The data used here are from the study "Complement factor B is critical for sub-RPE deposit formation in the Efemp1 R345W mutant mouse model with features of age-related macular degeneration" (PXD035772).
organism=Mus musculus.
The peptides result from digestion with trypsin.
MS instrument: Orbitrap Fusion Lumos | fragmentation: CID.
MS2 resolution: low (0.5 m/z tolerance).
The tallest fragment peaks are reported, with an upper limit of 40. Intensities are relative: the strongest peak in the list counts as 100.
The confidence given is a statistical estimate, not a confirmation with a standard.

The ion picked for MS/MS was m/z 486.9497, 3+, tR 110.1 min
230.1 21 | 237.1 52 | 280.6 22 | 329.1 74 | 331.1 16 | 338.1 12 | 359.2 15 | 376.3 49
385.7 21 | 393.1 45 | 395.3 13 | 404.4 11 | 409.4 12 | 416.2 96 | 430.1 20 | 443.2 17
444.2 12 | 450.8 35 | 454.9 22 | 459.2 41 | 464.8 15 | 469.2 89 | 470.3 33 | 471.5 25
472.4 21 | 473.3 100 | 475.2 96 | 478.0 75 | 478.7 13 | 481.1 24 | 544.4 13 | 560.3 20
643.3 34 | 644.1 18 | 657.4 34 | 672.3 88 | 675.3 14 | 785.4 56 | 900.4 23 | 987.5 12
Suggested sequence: none found